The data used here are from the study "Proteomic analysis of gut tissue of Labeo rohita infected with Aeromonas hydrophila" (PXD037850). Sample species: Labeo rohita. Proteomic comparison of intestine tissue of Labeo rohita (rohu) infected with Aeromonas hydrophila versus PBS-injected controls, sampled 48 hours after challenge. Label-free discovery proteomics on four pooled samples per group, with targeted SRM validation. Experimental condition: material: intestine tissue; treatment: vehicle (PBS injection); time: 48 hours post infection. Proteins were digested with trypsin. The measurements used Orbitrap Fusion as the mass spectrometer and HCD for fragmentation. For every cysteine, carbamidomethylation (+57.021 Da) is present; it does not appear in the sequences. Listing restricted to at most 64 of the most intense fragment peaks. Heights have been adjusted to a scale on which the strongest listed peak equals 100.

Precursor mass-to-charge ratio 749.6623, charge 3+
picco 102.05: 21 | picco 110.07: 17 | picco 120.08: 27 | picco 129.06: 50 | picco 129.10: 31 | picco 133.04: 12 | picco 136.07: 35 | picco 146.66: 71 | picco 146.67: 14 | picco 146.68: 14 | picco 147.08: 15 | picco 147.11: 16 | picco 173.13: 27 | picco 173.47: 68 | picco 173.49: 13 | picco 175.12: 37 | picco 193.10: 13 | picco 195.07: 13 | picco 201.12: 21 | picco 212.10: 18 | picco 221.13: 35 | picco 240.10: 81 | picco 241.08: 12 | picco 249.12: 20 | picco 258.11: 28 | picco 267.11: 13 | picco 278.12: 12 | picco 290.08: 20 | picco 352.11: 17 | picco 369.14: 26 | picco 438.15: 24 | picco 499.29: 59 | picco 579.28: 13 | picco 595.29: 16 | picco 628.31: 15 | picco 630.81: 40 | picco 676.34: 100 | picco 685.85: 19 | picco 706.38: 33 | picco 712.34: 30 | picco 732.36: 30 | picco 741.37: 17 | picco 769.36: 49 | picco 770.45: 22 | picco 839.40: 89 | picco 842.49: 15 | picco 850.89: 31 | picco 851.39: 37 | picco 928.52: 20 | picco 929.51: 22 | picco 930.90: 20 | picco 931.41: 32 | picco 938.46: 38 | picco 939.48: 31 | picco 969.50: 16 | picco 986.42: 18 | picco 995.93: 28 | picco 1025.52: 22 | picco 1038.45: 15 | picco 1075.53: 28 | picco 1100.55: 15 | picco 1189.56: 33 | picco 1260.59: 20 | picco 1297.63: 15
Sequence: EQECYNYAGGHVYPGEAFR (prob. 90%)
Modifications: only the fixed ones; Theoretical neutral mass: 2245.9487 Da; Error: +7.3 ppm; Intensity explained: 53%; Bond coverage: 13 of 18; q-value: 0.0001; Stretches of unproven order: E1-Q2, G15-F18
Annotated peaks: y1 at 175.12, y5 at 579.28, y6 at 676.34, y7 at 839.40, y8 at 938.46, y9 at 1075.53, y11 at 1189.56, y11++ at 595.29, y12 at 1260.59, y12++ at 630.81, y13++ at 712.34, y14++ at 769.36, y15++ at 850.89, y16++ at 930.90, b2 at 258.11, y17-H2O++ at 986.42, b2-H2O at 240.10, b2-NH3 at 241.08, b3-H2O at 369.14, a1 at 102.05, internal-AG at 129.06, internal-EC at 290.08, Imm-H at 110.07, Imm-F at 120.08, Imm-C(cam) at 133.04, Imm-Y at 136.07, y15++ iso1 at 851.39, y16++ iso1 at 931.41